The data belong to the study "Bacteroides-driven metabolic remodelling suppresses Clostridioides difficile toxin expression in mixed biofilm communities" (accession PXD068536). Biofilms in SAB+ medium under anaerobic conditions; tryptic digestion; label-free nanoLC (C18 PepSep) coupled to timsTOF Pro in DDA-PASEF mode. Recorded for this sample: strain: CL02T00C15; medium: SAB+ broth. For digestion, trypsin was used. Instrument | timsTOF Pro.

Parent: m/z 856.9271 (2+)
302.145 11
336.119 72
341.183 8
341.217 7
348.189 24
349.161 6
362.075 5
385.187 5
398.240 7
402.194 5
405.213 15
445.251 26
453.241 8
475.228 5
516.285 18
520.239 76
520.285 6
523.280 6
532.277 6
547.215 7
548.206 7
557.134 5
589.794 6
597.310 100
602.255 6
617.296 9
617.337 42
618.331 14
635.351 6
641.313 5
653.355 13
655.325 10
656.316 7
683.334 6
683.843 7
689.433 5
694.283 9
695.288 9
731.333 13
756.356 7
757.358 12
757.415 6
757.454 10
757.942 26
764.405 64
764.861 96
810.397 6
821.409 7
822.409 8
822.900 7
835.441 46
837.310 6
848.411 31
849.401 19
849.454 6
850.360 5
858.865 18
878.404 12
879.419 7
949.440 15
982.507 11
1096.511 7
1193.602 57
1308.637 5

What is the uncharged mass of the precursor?
Computed: 1711.840 Da. Method: (m/z − 1.00728) × 2.

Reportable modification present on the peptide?
No, none.

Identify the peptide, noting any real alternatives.
AIYGDPNFAFTAGNVR
Confidence: very high, 99%

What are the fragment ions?
internal YGD (336.119), b3 (348.189), b4 (405.213), y4 (445.251), y5 (516.285), b5 (520.239), y11^2 (597.310), b6 (617.296), y6 (617.337), y13^2 (683.334), b7 (731.333), y14-NH3^2 (756.356), y7 (764.405), y14^2 (764.861), y15^2 (821.409), y8 (835.441), p-NH3^2 (848.411), b8 (878.404), b9 (949.440), y9 (982.507), b10 (1096.511), y11 (1193.602), y12 (1308.637)